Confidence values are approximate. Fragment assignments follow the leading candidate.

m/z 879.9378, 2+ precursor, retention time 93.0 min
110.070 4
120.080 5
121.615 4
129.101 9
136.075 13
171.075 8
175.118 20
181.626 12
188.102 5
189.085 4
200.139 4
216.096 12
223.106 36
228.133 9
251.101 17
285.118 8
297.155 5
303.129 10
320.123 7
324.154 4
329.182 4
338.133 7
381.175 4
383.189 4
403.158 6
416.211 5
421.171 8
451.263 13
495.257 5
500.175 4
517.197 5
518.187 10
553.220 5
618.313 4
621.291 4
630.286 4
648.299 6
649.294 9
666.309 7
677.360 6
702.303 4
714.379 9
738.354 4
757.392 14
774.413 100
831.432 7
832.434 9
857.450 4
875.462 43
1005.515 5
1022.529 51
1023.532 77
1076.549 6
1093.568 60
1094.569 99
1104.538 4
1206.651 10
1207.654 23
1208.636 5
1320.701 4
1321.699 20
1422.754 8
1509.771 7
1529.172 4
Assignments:
- y1, 175.118
- y3, 451.263
- y5, 677.360
- y6, 774.413
- y7, 875.462
- y8, 1022.529
- y9, 1093.568
- y10, 1206.651
- y11, 1320.701
- b2, 251.101
- b3, 338.133
- b5, 553.220
- b6, 666.309
- y6-NH3, 757.392
- y7-H2O, 857.450
- y8-NH3, 1005.515
- y9-NH3, 1076.549
- b3-H2O, 320.123
- b4-H2O, 421.171
- b6-H2O, 648.299
- a2, 223.106
- int(ST-H2O), 171.075
- int(TN-CO), 188.102
- int(ST), 189.085
- int(NL-CO), 200.139
- int(TN), 216.096
- int(NL), 228.133
- int(STN-H2O), 285.118
- int(STN), 303.129
- int(PPE), 324.154
- int(TNL), 329.182
- int(STNL), 416.211
- immonium F, 120.080
- immonium Y, 136.075
Rank 1: SYSTNLAFTPPEYLR
Confidence: 99%
PTMs: none
Calculated monoisotopic mass: 1757.8625 Da
Intensity explained: 58%
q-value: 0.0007
Residues whose order the peaks leave open: S1-Y2, P11-E12, Y13-L14

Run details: Sample: Arabidopsis thaliana. Experimental condition: genotype: DCS3 overexpression (HA tag); treatment: immunoprecipitation bait DCS3 (HA tag). Digestion of the proteins employed trypsin. Fragmentation was carried out by HCD, with Orbitrap Fusion as the instrument.